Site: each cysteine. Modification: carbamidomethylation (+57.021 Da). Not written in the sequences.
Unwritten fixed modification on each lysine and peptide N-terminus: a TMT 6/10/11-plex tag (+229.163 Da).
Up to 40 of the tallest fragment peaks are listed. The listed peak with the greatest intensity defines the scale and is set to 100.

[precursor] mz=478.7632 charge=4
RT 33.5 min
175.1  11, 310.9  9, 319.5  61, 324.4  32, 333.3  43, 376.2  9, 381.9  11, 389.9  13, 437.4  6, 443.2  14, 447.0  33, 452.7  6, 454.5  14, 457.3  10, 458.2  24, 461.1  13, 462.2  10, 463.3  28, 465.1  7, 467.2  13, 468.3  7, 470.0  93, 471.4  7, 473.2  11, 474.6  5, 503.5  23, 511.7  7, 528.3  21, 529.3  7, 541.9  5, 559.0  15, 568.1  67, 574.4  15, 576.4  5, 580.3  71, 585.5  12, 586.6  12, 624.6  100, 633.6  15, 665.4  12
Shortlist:
#1 LQGHLENEDKDR - 0.99
Molecular formula: C75[13C]8H136N22[15N]2O27
Error: +1.1 ppm
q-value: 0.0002
Protein match: Biotin--protein ligase (HLCS, P50747)
Residues: 303-314
Precursor neutral mass: 1911.024 Da
Annotated peaks: y1 +R at 175.1 | y4^2 +DKD at 381.9 | y6^2 +NE at 503.5 | y7^2 +E at 568.1 | y8^2 +L at 624.6 | b2 +LQ at 471.4 | b3 +G at 528.3 | b4 +H at 665.4 | b4^2 at 333.3 | b5^2 +L at 389.9 | b6^2 +E at 454.5 | b9^2 +NED at 633.6 | b10^3 +K at 541.9 | b11^3 +D at 580.3 | a2 at 443.2 | b3 isotope at 529.3

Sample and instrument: The sample comes from Homo sapiens. The sample: run type: fraction series; material: hiPSC-derived pancreatic endocrine cells and adult pancreatic islets (mixed in TMT pool); extract: basic pH reversed-phase peptide fraction. Proteins were cut into peptides with trypsin. Mass spectrometer Orbitrap Fusion, fragmentation CID. Fragment m/z values are accurate only to about 0.5.